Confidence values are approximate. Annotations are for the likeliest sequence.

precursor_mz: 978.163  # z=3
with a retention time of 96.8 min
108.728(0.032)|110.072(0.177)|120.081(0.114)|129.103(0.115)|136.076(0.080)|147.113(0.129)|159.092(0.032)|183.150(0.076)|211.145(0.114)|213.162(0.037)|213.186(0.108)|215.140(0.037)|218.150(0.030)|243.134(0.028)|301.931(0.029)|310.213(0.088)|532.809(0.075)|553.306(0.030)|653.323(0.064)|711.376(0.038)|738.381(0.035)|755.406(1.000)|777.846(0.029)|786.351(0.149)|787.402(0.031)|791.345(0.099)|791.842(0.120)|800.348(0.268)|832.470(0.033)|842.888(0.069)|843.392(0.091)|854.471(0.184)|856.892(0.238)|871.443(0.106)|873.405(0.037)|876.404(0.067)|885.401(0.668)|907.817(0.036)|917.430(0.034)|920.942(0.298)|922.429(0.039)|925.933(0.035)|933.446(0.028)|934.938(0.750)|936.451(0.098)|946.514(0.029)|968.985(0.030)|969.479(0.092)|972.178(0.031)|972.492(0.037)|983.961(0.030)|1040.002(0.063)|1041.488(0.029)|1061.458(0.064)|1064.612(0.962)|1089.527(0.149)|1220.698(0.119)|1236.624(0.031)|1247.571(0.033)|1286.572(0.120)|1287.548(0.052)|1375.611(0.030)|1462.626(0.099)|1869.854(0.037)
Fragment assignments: 147.113 -> y1 +K, 218.150 -> y2 +A, 755.406 -> y7, 854.471 -> y8 +V, 1064.612 -> y10 +PI, 532.809 -> y10++, 1220.698 -> y12 +GV, 243.134 -> b2 +IE, 1462.626 -> b12, 800.348 -> b13++ +H, 856.892 -> b14++ +L, 885.401 -> b15++ +G, 934.938 -> b16++ +V, 1040.002 -> b18++ +PI, 129.103 -> y1-H2O, 738.381 -> y7-NH3, 791.345 -> b13-H2O++, 876.404 -> b15-H2O++, 925.933 -> b16-H2O++, 215.140 -> a2, 972.492 -> precursor-NH3+++, 183.150 -> int PI-CO, 211.145 -> int PI, 213.162 -> int IV, 310.213 -> int VPI, 110.072 -> immonium H, 159.092 -> immonium W, 791.842 -> b13-H2O++ 13C
Rank 1: IEDDSDMIRNWSHLGVPIVPPSQQAK, probability 90%
PTMs: none
Calculated monoisotopic mass: 2931.4549 Da
Protein match: Syntaxin-binding protein 3 (Stxbp3, Q60770)
Location: 432-457
Order not shown by the fragments: I1-E2, D3-S12, P17-I18, P20-Q24

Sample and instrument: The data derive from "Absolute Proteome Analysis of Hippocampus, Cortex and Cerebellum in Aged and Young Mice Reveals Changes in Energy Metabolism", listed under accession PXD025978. Derived from Mus musculus. Conditions of this sample: strain: C57BL/10J; extract: SDS lysate, MED FASP LysC and trypsin digest. The proteins were cleaved with trypsin. Measured on Q Exactive HF (HCD).